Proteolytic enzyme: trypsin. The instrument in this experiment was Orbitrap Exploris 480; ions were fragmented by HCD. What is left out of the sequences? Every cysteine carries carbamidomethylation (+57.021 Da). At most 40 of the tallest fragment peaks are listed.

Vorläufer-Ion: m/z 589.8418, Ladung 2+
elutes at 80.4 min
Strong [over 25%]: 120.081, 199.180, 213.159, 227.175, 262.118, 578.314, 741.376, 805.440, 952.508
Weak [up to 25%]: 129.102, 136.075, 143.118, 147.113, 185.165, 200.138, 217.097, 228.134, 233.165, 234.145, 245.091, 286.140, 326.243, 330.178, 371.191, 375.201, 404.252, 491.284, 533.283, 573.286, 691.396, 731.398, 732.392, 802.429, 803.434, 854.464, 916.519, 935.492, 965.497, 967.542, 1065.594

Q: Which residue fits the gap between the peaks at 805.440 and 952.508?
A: The distance between the peaks is 147.068, which fits the residue mass of phenylalanine (F), 147.068.

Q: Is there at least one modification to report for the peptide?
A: No, there is none to report.

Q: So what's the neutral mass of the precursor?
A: In daltons, 1177.669, from (m/z − 1.00728) × 2.

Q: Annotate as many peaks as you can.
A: 147.113 [y1], 234.145 [y2], 404.252 [y4], 491.284 [y5], 578.314 [y6], 691.396 [y7], 805.440 [y8], 952.508 [y9], 1065.594 [y10], 227.175 [b2], 129.102 [y1-H2O], 199.180 [a2], 200.138 [int NL-CO], 228.134 [int NL], 262.118 [int FN], 375.201 [int LFN], 120.081 [immonium F]

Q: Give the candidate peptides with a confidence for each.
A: ILFNLSSGLSK
Confidence: confident
Close rivals: none
Probably mixed in: VLILPAPAEEK [z=2] - 213.159 [b2], 326.243 [b3], 573.286 [y5], 741.376 [y7], 854.464 [y8], 967.542 [y9]